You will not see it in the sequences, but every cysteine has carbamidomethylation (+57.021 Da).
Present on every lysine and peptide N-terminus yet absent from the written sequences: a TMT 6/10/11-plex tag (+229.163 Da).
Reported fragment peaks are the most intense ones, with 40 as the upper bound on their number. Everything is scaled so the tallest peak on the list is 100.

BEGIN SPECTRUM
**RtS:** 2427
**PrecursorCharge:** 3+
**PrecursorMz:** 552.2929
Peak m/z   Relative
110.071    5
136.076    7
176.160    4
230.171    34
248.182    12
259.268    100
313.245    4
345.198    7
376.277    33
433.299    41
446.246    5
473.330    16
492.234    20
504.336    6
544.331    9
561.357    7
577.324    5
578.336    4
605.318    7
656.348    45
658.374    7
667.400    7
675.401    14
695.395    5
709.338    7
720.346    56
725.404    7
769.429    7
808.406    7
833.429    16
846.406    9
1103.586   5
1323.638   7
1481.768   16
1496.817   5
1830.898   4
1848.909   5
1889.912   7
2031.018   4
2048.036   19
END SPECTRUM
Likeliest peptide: DM[+15.9949]LDIM[+15.9949]NQGK
Estimated confidence: highly likely
Next best: none close
Modifications: oxidation on M2 and oxidation on M6 | Mass error: +5.9 ppm | Explained intensity: 53% | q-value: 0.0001 | From protein: Uncharacterized protein YhfM (yhfM, O07611) | Species: Bacillus subtilis | Residues the ladder does not order: none
Marked peaks:
230.17  tag ion
345.20  b1
376.28  y1
433.30  y2
492.23  b2
544.33  y3-NH3
561.36  y3
577.32  a3
605.32  b3
656.35  b4-CH4SO
658.37  y4-NH3
675.40  y4
720.35  b4
769.43  b5-CH4SO
833.43  b5

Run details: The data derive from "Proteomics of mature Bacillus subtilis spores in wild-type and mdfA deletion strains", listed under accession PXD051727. organism=Bacillus subtilis PY79. The sample: strain: PY79; material: mature spores; extract: high pH reversed-phase peptide fraction; fraction: 3. The enzyme used for digestion was trypsin. Spectra were acquired on Orbitrap Fusion.